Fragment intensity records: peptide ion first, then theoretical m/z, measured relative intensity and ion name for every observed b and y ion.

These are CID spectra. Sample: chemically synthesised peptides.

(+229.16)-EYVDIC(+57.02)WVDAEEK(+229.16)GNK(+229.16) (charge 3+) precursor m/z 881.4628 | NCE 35
359.2128|12 (b1)
376.2757|18 (y1)
452.8026|19 (y4++)
490.3187|4 (y2)
517.3240|16 (y5++)
522.2761|13 (b2)
547.3401|14 (y3)
581.8452|5 (y6++)
617.3638|100 (y7++)
621.3445|11 (b3)
674.8773|11 (y8++)
724.4115|9 (y9++)
736.3715|63 (b4)
817.4511|42 (y10++)
849.4556|70 (b5)
897.4664|13 (y11++)
904.5980|7 (y4)
954.0085|63 (y12++)
1009.4862|16 (b6)
1011.5220|27 (y13++)
1033.6406|8 (y5)
1048.5242|12 (b13++)
1061.0562|12 (y14++)
1077.0349|9 (b14++)
1134.0564|7 (b15++)
1142.5879|25 (y15++)
1162.6832|6 (y6)
1195.5656|6 (b7)
1233.7203|12 (y7)
1294.6339|7 (b8)
1348.7473|10 (y8)
1409.6609|30 (b9)
1447.8157|3 (y9)
1480.6980|2 (b10)
1609.7406|4 (b11)
1633.8950|1 (y10)
1738.7832|2 (b12)
1793.9257|1 (y11)

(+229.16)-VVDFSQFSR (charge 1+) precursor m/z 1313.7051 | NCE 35
428.3070|3 (b2)
537.2780|1 (y4)
543.3340|16 (b3)
624.3100|3 (y5)
690.4024|8 (b4)
771.3784|100 (y6)
777.4344|6 (b5)
886.4053|5 (y7)
905.4930|16 (b6)
985.4738|1 (y8)
1052.5614|18 (b7)
1139.5934|22 (b8)

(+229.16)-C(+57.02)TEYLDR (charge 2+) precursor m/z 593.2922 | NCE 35
175.1190|18 (y1)
290.1459|2 (y2)
390.2009|8 (b1)
403.2299|2 (y3)
491.2485|6 (b2)
566.2933|43 (y4)
620.2911|38 (b3)
695.3359|2 (y5)
783.3544|21 (b4)
796.3835|10 (y6)
896.4385|20 (b5)
1011.4655|100 (b6)

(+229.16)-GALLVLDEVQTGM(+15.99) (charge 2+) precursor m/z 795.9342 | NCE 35
287.1917|1 (b1)
324.1224|26 (y3)
358.2288|4 (b2)
452.1810|26 (y4)
471.3128|10 (b3)
551.2494|14 (y5)
584.3969|30 (b4)
680.2920|6 (y6)
683.4653|75 (b5)
796.5494|2 (b6)
908.4030|32 (y8)
911.5764|20 (b7)
1007.4714|14 (y9)
1040.6189|37 (b8)
1120.5554|5 (y10)
1139.6874|100 (b9)
1233.6395|2 (y11)
1267.7460|71 (b10)
1368.7936|27 (b11)
1425.8151|10 (b12)

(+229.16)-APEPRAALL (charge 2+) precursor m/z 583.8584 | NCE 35
301.2073|14 (b1)
390.7319|5 (b5++)
461.7690|3 (b7++)
518.3110|9 (b8++)
527.3027|100 (b3)
640.4141|99 (y6)
866.5094|30 (y8)

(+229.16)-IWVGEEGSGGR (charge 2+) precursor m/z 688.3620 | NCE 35
289.1619|2 (y3)
343.2543|44 (b1)
376.1939|2 (y4)
433.2154|42 (y5)
529.3336|40 (b2)
562.2579|35 (y6)
628.4020|39 (b3)
748.3220|47 (y8)
814.4661|37 (b5)
847.3904|35 (y9)
943.5087|36 (b6)
1000.5301|7 (b7)
1033.4697|100 (y10)
1087.5621|7 (b8)
1144.5836|3 (b9)
1201.6051|8 (b10)

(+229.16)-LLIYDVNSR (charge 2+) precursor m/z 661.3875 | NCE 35
262.1510|2 (y2)
343.2543|20 (b1)
376.1939|3 (y3)
456.3383|24 (b2)
475.2623|100 (y4)
569.4224|20 (b3)
590.2892|4 (y5)
732.4857|5 (b4)
753.3526|15 (y6)
847.5127|89 (b5)
866.4366|16 (y7)
946.5811|8 (b6)
979.5208|24 (y8)
1060.6240|6 (b7)
1147.6560|4 (b8)

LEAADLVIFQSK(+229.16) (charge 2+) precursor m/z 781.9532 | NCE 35
243.1339|2 (b2)
314.1711|1 (b3)
376.2757|57 (y1)
463.3078|64 (y2)
475.7972|2 (y6++)
500.2351|7 (b5)
532.3393|1 (y7++)
591.3663|49 (y3)
613.3192|14 (b6)
625.3713|3 (y9++)
660.8899|5 (y10++)
712.3876|56 (b7)
725.4112|5 (y11++)
738.4348|95 (y4)
825.4716|44 (b8)
851.5188|100 (y5)
950.5872|31 (y6)
972.5400|30 (b9)
1063.6713|7 (y7)
1100.5986|31 (b10)
1178.6982|6 (y8)
1187.6306|63 (b11)
1320.7725|1 (y10)

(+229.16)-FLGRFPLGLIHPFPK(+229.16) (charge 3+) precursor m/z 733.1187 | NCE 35
237.1679|2 (y2++)
352.2263|2 (b4++)
359.2285|3 (y4++)
376.2757|22 (y1)
377.2386|8 (b1)
427.7579|4 (y5++)
473.3285|73 (y2)
474.2869|18 (b6++)
484.3000|3 (y6++)
490.3227|4 (b2)
530.8289|1 (b7++)
540.8420|1 (y7++)
547.3442|2 (b3)
559.3396|13 (b8++)
569.3527|2 (y8++)
615.8817|40 (b9++)
620.3969|12 (y3)
625.8948|6 (y9++)
672.4237|59 (b10++)
674.4211|5 (y10++)
703.4453|21 (b4)
717.4497|100 (y4)
740.9531|34 (b11++)
747.9553|3 (y11++)
789.4796|4 (b12++)
826.0059|3 (y12++)
850.5137|2 (b5)
854.5086|13 (y5)
863.0137|14 (b13++)
911.0587|15 (y14++)
947.5665|1 (b6)
1060.6505|3 (b7)
1117.6720|3 (b8)
1137.6982|1 (y8)
1230.7560|6 (b9)
1343.8401|21 (b10)
1480.8990|5 (b11)

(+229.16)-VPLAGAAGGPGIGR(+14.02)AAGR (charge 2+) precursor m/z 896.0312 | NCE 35
329.2386|56 (b1)
374.2146|4 (y4)
426.2914|3 (b2)
463.2700|1 (y10++)
527.2993|4 (y12++)
539.3754|11 (b3)
544.3314|1 (y5)
562.8178|2 (y13++)
591.3286|2 (y14++)
601.3528|3 (y6)
610.4125|16 (b4)
626.8471|4 (y15++)
667.4340|9 (b5)
683.3891|1 (y16++)
709.4275|3 (b14++)
714.4370|5 (y7)
731.9155|100 (y17++)
738.4711|15 (b6)
744.9460|4 (b15++)
771.4584|3 (y8)
780.4646|6 (b16++)
808.9753|18 (b17++)
809.5082|23 (b7)
866.5297|32 (b8)
868.5112|27 (y9)
923.5512|13 (b9)
925.5327|5 (y10)
982.5541|7 (y11)
1020.6039|3 (b10)
1053.5912|6 (y12)
1077.6254|5 (b11)
1124.6283|3 (y13)
1181.6498|9 (y14)
1190.7095|8 (b12)
1247.7310|3 (b13)
1252.6869|3 (y15)
1365.7710|1 (y16)
1417.8477|11 (b14)
1462.8237|40 (y17)
1488.8848|1 (b15)
1559.9219|3 (b16)
1616.9434|7 (b17)

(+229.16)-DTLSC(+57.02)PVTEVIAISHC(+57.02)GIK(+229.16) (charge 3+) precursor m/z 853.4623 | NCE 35
345.1971|26 (b1)
376.2757|63 (y1)
422.2390|9 (y5++)
446.2448|5 (b2)
465.7551|12 (y6++)
489.3598|18 (y2)
522.2971|7 (y7++)
546.3813|50 (y3)
557.8157|9 (y8++)
559.3289|11 (b3)
614.3577|8 (y9++)
646.3609|13 (b4)
663.8919|5 (y10++)
706.4119|70 (y4)
728.4132|4 (y11++)
778.9370|14 (y12++)
806.3916|72 (b5)
828.4713|17 (y13++)
843.4708|61 (y5)
876.9976|7 (y14++)
903.4443|21 (b6)
926.9874|4 (b15++)
930.5029|100 (y6)
957.0129|12 (y15++)
1000.5289|11 (y16++)
1002.5128|39 (b7)
1007.0027|41 (b16++)
1035.5135|14 (b17++)
1043.5869|41 (y7)
1057.0710|11 (y17++)
1092.0555|50 (b18++)
1103.5604|9 (b8)
1107.5948|18 (y18++)
1114.6240|34 (y8)
1227.7081|24 (y9)
1232.6030|25 (b9)
1326.7765|5 (y10)
1331.6714|20 (b10)
1444.7555|8 (b11)
1515.7926|11 (b12)
1556.8668|3 (y12)
1628.8767|7 (b13)
1715.9087|4 (b14)

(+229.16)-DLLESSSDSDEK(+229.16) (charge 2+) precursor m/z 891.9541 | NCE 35
345.1971|37 (b1)
376.2757|28 (y1)
458.2812|33 (b2)
505.3183|68 (y2)
571.3653|39 (b3)
620.3453|5 (y3)
663.3171|2 (y10++)
700.4079|100 (b4)
707.3773|75 (y4)
719.8592|4 (y11++)
787.4399|17 (b5)
822.4042|11 (y5)
874.4719|75 (b6)
909.4363|19 (y6)
961.5040|3 (b7)
996.4683|17 (y7)
1076.5309|66 (b8)
1083.5004|78 (y8)
1163.5630|3 (b9)
1212.5430|20 (y9)
1278.5898|70 (b10)
1325.6270|16 (y10)
1407.6324|13 (b11)
1438.7111|23 (y11)

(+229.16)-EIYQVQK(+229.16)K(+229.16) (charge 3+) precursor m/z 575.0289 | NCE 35
188.6415|3 (y1++)
359.2128|39 (b1)
367.2704|9 (y2++)
376.2757|33 (y1)
431.2997|34 (y3++)
472.2969|29 (b2)
480.8340|36 (y4++)
544.8632|29 (y5++)
626.3949|69 (y6++)
635.3602|18 (b3)
674.4055|49 (b7++)
682.9370|100 (y7++)
733.5336|9 (y2)
763.4188|20 (b4)
861.5922|19 (y3)
862.4872|23 (b5)
960.6606|5 (y4)
990.5458|9 (b6)